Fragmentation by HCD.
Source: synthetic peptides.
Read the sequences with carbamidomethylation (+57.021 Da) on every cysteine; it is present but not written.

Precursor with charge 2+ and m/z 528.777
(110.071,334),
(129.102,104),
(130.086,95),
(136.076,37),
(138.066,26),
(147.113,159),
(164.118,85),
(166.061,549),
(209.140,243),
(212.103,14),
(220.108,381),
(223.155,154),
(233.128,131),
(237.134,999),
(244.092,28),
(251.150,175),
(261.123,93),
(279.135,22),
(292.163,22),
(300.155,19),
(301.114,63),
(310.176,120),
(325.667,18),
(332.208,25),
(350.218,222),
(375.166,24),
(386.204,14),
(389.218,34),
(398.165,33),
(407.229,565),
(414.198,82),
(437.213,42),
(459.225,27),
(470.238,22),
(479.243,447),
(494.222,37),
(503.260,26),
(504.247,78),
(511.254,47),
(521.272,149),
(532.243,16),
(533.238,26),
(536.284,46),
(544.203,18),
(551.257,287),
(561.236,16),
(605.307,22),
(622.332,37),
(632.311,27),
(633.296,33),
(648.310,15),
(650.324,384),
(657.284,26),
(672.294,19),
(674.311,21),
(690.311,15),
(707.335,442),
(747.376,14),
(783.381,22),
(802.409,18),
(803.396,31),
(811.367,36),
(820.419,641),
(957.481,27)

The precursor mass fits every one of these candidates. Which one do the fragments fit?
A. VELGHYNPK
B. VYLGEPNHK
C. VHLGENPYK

Option C, VHLGENPYK. Matching the b and y ions to the spectrum gives 5 for A, 3 for B and 14 for C.

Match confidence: secure
Assigned peaks: 237.13 -> b2, 820.42 -> y7, 407.23 -> y3, 479.24 -> y8^2, 707.34 -> y6, 650.32 -> b6, 110.07 -> imm H, 209.14 -> a2, 350.22 -> b3, 251.15 -> int(HL), 147.11 -> y1, 223.16 -> int(HL-CO), 521.27 -> y4, 233.13 -> int(PY-CO), 310.18 -> y2, 129.10 -> y1-H2O, 130.09 -> y1-NH3, 261.12 -> int(PY), 414.20 -> int(LGEN), 504.25 -> y4-NH3, 301.11 -> int(GEN), 536.28 -> b5, 437.21 -> int(HLGE), 622.33 -> a6, 136.08 -> imm Y, 389.22 -> y3-H2O, 398.17 -> int(GENP), 633.30 -> b6-NH3, 803.40 -> y7-NH3, 244.09 -> int(EN), 632.31 -> b6-H2O, 957.48 -> y8, 503.26 -> y4-H2O, 332.21 -> b3-H2O, 375.17 -> int(NPY), 292.16 -> y2-H2O, 470.24 -> y8-H2O^2, 300.16 -> int(LGE), 325.67 -> b6^2, 802.41 -> y7-H2O, 690.31 -> y6-NH3, 747.38 -> b7, 212.10 -> int(NP)